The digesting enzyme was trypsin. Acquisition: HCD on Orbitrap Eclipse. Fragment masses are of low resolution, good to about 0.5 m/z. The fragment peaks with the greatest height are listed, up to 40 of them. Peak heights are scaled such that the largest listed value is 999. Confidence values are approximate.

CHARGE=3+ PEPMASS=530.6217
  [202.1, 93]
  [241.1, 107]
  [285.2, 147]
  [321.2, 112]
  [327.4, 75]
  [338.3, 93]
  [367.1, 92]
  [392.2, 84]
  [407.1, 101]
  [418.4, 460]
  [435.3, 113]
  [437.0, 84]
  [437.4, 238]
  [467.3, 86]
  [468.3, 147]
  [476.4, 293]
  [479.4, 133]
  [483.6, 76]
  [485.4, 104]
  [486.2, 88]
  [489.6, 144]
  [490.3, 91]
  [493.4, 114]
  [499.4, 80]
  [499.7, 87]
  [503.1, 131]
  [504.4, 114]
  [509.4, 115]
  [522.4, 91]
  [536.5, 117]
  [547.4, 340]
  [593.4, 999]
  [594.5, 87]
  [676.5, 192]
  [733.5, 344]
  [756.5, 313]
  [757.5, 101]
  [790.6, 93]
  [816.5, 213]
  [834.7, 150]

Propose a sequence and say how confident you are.
(tmtpro)-IEEGTYGVVYR - very high, 99%

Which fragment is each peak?
338.3 [y2 +YR]; 437.4 [y3 +V]; 536.5 [y4 +V]; 593.4 [y5 +G]; 756.5 [y6 +Y]; 522.4 [y9++ +EGT]; 418.4 [b1 +(tmtpro)-I]; 547.4 [b2 +E]; 676.5 [b3 +E]; 733.5 [b4 +G]; 834.7 [b5 +T]; 499.7 [b6++ +Y]; 816.5 [b5-H2O]; 594.5 [y5 M+1]; 757.5 [y6 M+1]

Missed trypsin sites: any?
No, none.

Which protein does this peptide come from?
Cyclin-dependent kinase 11A (CDK11A, Q9UQ88), residues 432 to 442 (not unique: other genes encoding it, 1).

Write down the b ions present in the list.
b1, b2, b3, b4, b5 and b6.

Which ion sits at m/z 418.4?
The identity of the m/z 418.4 peak is b1: the first residue (I), charge 1+.